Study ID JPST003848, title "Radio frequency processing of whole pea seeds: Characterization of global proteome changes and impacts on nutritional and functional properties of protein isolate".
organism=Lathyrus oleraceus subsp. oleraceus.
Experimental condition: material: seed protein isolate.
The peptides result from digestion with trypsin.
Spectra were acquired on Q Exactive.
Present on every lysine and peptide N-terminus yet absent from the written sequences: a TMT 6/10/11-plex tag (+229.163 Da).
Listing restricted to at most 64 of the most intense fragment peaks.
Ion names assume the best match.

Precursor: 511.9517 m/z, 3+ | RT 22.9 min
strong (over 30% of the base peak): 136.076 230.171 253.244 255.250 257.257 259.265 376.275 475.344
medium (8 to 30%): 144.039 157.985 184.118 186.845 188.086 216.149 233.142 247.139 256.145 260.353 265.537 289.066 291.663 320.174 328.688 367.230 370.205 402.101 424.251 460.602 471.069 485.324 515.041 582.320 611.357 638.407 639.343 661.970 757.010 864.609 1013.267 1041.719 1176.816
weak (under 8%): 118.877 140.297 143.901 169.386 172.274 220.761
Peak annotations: 136.076 is immonium Y | 184.118 is b1 2+ | 230.171 is intact tag | 247.139 is b3-H2O 2+ | 256.145 is b3 2+ | 291.663 is b4 2+ | 320.174 is b5 2+ | 367.230 is b1 | 376.275 is y1 | 424.251 is b2 | 475.344 is y2 | 582.320 is b4 | 638.407 is y3 | 639.343 is b5
Rank 1: HGSAGQEYVK (99%)
Mods: only the fixed ones
Molecular formula: C62[13C]8H110N16[15N]2O20
Calculated mass: 1532.8353 Da
Precursor error: -1.3 ppm
Explained intensity: 41%
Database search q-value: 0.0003
Order taken from the database: Q6-E7